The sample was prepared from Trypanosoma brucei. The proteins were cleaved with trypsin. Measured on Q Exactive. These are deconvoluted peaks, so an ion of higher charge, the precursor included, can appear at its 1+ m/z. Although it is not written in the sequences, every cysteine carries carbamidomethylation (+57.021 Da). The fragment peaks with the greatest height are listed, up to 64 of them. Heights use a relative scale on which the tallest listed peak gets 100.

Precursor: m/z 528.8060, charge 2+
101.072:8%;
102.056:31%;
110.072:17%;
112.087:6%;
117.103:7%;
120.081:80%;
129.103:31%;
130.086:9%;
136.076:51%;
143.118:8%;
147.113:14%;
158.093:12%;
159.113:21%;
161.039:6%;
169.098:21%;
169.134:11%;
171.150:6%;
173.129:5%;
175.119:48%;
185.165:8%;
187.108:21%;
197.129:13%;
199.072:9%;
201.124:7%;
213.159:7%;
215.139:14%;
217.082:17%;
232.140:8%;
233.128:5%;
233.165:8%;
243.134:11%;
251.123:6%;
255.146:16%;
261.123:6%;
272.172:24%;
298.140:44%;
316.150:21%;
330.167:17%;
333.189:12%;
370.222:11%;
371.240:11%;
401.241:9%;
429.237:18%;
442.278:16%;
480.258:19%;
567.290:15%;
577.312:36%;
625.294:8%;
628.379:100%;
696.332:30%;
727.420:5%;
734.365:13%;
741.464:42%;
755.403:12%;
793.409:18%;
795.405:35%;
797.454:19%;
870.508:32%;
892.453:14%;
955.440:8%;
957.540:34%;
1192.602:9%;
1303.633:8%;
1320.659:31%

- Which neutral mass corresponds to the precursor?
  First m/z − 1.00728, then × 2: 1055.597 Da.

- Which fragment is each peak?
  y1 +R at 175.119, y2 +P at 272.172, y3 +V at 371.240, y4 +A at 442.278, y6 +VS at 628.379, y7 +L at 741.464, y8 +E at 870.508, y9 +S at 957.540, b2 +VS at 187.108, b3 +E at 316.150, b4 +L at 429.237, y1-NH3 at 158.093, y2-NH3 at 255.146, b2-H2O at 169.098, b3-H2O at 298.140, a2 at 159.113, a4 at 401.241, int SEL at 330.167, immonium E at 102.056, immonium R-NH3 at 112.087

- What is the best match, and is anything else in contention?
  VSELVSAVPR [0.99]

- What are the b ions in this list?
  b2, b3 and b4.

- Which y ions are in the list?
  y1, y2, y3, y4, y6, y7, y8 and y9.